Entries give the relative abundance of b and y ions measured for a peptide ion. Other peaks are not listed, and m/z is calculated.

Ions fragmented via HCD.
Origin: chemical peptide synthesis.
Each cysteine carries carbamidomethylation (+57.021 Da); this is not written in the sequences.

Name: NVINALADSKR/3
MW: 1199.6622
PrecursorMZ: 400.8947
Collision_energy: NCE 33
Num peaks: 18
175.119 390 y1
195.627 110 y3++
214.119 160 b2
253.140 20 y4++
288.659 90 y5++
303.214 70 y2
327.203 40 b3
345.201 90 y6++
380.719 80 y7++
390.246 420 y3
437.741 80 y8++
494.283 40 y9++
505.273 350 y4
512.283 30 b5
576.310 999 y5
689.394 529 y6
760.431 420 y7
874.474 280 y8

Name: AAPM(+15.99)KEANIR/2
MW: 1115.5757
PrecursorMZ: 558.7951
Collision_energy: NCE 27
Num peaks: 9
143.081 10 b2
175.119 20 y1
439.232 20 y7++
473.283 20 y4
487.758 999 y8++
523.277 50 y9++
602.326 30 y5
730.421 40 y6
974.509 30 y8

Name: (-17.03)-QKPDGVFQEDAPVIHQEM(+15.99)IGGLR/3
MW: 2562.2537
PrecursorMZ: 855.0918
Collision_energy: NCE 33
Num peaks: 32
169.097 90 b3++
175.119 410 y1
240.134 729 b2
337.187 170 b3
345.224 140 y3
402.246 529 y4
452.214 450 b4
509.235 280 b5
515.330 290 y5
528.766 959 y9++
585.308 190 y10++
608.304 579 b6
662.365 270 y6
683.369 490 y12++
718.888 350 y13++
754.375 330 b14++
755.372 270 b7
776.401 330 y14++
791.408 440 y7
840.922 170 y15++
883.431 220 b8
904.952 140 y16++
919.467 809 y8
978.486 350 y17++
1056.526 999 y9
1127.500 370 b10
1169.609 230 y10
1198.537 370 b11
1365.731 270 y12
1394.659 260 b13
1436.768 90 y13
1507.743 120 b14

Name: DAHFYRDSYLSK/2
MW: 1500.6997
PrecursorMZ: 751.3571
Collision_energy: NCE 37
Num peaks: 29
147.113 490 y1
187.071 10 b2
234.145 999 y2
324.130 889 b3
347.229 230 y3
395.685 20 b6++
453.199 100 b7++
471.199 330 b4
496.715 519 b8++
510.292 50 y4
578.246 280 b9++
589.796 10 y9++
597.324 80 y5
634.262 70 b5
634.788 70 b10++
658.325 200 y10++
678.304 50 b11++
693.844 100 y11++
712.351 40 y6
790.363 120 b6
868.452 80 y7
905.390 190 b7
992.422 270 b8
1031.516 310 y8
1155.485 500 b9
1178.584 519 y9
1268.569 180 b10
1315.643 40 y10
1355.601 50 b11

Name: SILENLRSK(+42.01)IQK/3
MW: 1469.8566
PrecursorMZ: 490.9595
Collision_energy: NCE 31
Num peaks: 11
147.113 40 y1
201.123 90 b2
275.171 20 y2
388.255 10 y3
457.793 10 y7++
514.814 80 y8++
579.336 170 y9++
635.878 999 y10++
645.393 10 y5
692.420 20 y11++
1028.621 20 y8

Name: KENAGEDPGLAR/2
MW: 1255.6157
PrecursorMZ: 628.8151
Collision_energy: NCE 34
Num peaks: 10
175.119 80 y1
258.145 30 b2
443.225 30 b4
513.314 999 y5
628.341 50 y6
744.316 120 b7
814.405 110 y8
885.442 90 y9
999.485 130 y10
1128.528 100 y11

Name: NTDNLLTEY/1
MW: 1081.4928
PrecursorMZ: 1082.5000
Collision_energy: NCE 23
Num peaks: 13
216.098 30 b2
311.124 20 y2
331.125 30 b3
412.171 40 y3
445.168 170 b4
525.255 80 y4
558.252 999 b5
638.340 80 y5
671.336 869 b6
752.383 50 y6
772.384 410 b7
901.426 490 b8
968.457 20 y8

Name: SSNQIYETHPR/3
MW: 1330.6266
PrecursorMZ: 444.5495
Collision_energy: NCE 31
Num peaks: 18
175.071 200 b2
175.119 80 y1
205.119 50 y3++
255.643 120 y4++
272.172 599 y2
289.114 30 b3
320.164 50 y5++
401.696 470 y6++
409.231 210 y3
417.173 70 b4
458.238 100 y7++
510.278 519 y4
522.267 20 y8++
579.289 30 y9++
639.321 549 y5
802.384 999 y6
915.468 280 y7
1043.527 20 y8

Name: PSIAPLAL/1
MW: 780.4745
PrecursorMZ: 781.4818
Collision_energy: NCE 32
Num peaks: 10
185.092 340 b2
203.139 70 y2
298.176 519 b3
316.223 50 y3
369.213 639 b4
413.276 999 y4
484.313 220 y5
579.350 130 b6
597.397 40 y6
650.387 350 b7

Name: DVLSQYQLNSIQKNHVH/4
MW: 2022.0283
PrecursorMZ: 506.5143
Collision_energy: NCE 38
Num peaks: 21
156.077 999 y1
215.103 210 b2
255.145 100 y2
317.675 10 y5++
328.187 60 b3
392.204 40 y3
415.219 30 b4
438.246 20 y7++
481.762 40 y8++
506.247 70 y4
538.783 30 y9++
590.304 30 b15+++
595.325 40 y10++
634.342 50 y5
659.355 10 y11++
740.886 20 y12++
762.401 60 y6
875.485 20 y7
962.517 30 y8
1076.560 30 y9
1189.644 20 y10

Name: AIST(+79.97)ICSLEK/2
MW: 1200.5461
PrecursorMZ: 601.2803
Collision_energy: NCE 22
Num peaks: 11
147.113 80 y1
185.128 350 b2
272.160 70 b3
276.155 80 y2
476.271 100 y4
509.220 290 y8++
565.762 80 y9++
566.259 110 b5
636.302 839 y5
749.386 100 y6
1017.432 999 y8

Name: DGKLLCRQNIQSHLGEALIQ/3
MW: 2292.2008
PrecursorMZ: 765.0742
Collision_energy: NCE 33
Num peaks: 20
147.076 999 y1
260.160 300 y2
301.151 30 b3
414.235 80 b4
527.319 30 b5
543.280 20 b9++
599.822 10 b10++
663.851 20 b11++
707.367 40 b12++
775.896 230 b13++
832.438 170 b14++
843.451 10 b7
860.949 80 b15++
925.471 270 b16++
960.989 450 b17++
1017.531 240 b18++
1074.073 40 b19++
1085.552 10 b9
1198.636 20 b10
1326.695 20 b11

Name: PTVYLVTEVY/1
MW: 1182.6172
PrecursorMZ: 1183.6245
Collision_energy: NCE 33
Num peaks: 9
182.081 10 y1
199.108 270 b2
281.150 30 y2
298.176 689 b3
461.239 999 b4
574.324 699 b5
774.440 70 b7
903.482 80 b8
1002.551 10 b9

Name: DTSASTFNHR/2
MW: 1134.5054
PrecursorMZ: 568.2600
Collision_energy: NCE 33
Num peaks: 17
175.119 170 y1
217.082 220 b2
304.114 70 b3
312.178 110 y2
337.672 50 y5++
375.151 40 b4
381.188 140 y6++
416.707 100 y7++
426.221 160 y3
460.223 170 y8++
462.183 10 b5
510.746 50 y9++
573.289 310 y4
674.337 420 y5
761.369 999 y6
832.406 460 y7
919.438 579 y8